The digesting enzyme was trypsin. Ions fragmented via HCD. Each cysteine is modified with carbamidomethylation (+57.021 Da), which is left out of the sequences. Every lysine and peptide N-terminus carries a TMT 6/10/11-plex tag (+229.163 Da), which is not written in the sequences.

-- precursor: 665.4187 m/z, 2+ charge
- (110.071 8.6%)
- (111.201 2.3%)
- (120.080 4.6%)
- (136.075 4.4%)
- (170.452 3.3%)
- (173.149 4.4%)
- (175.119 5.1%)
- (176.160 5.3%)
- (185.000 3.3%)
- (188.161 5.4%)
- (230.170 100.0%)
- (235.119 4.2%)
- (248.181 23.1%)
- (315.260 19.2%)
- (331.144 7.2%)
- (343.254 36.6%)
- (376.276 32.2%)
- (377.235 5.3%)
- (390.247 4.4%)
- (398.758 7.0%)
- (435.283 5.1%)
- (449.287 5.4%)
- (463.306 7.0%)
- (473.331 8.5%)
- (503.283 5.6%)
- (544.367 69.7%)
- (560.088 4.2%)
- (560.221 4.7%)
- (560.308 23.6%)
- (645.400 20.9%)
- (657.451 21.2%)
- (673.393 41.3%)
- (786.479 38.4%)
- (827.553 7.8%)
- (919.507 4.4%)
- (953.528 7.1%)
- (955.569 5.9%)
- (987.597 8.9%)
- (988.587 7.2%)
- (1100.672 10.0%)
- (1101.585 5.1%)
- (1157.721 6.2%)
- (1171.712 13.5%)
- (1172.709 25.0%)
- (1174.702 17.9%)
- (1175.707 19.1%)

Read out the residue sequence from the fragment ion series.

Since the precursor at m/z 665.4187 has charge 2+, its neutral mass is 1328.823 Da.

y series, C-terminal residue first, counted from water plus a proton (19.018):
y1 376.276: +357.258 = K(+229.16)
y3 544.367: +168.091 = perhaps A + P (order unknown)
y4 657.451: +113.084 = L/I
y6 827.553: +170.102 = perhaps A + V, or G + L/I (order unknown)
y7 987.597: +160.044 = C(+57.02)
The last y ion falls 342.23 short of MH+, which corresponds to L/I with the terminal +229.16

b ladder, starting at 1.007 for a proton, read from the N-terminus:
b1 343.254: +342.247 = L/I with the terminal +229.16
b2 503.283: +160.029 = C(+57.02)
b3 560.308: +57.025 = G
b4 673.393: +113.085 = L/I
b5 786.479: +113.086 = L/I
Whole peptide (MH+, less water) minus the last b ion: 525.34 = unidentified residues

Sequence with mass gaps: LCGLL<gap 168.091>K. I and L are not distinguished.

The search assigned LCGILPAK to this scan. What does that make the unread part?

- PA: calculated 168.090, observed 168.091
Its calculated mass is 1328.826 Da, and the precursor gives 1328.823.

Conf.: 99%
Fragment assignments:
whole tag	230.17
y3	544.37
b4	673.39
b5	786.48
b1	343.25
y1	376.28
b3	560.31
y4	657.45
a4	645.40
a1	315.26
y7	987.60
y6	827.55
CGI internal	331.14
b2	503.28